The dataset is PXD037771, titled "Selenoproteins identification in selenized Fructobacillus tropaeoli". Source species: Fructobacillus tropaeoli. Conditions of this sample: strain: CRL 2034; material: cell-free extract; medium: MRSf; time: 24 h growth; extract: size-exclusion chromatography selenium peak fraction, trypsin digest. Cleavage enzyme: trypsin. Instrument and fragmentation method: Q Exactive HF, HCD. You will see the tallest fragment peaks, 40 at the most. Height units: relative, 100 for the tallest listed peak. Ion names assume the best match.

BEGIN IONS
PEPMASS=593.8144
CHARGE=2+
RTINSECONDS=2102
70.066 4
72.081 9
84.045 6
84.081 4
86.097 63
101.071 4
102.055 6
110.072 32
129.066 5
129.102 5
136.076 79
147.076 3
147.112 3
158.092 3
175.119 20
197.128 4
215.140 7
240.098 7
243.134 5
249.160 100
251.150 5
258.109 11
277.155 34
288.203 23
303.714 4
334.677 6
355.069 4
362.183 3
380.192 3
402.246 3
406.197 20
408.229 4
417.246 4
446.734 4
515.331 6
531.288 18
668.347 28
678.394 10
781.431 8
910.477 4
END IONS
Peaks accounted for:
175.119: y1
288.203: y2
417.246: y3
531.288: y4
668.347: y5
334.677: y5++
781.431: y6
910.477: y7
277.155: b2
406.197: b3
158.092: y1-NH3
446.734: y7-H2O++
249.160: a2
215.140: int. IE-CO
243.134: int. IE
251.150: int. IH
362.183: int. EIH-H2O
380.192: int. EIH
84.045: imm. E-H2O
86.097: imm. L/I
102.055: imm. E
110.072: imm. H
136.076: imm. Y
Top hit: YIEIHNEIR - 0.99
Modifications: none
Molecular formula: C53H83N15O16
Bonds covered: 7 of 8
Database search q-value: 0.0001
Source protein: GntR family (MngR) (FTRO_0060680, A0A3F3H4G2)
Location: 6-14
Organism: Fructobacillus tropaeoli
Neutral mass: 1185.614 Da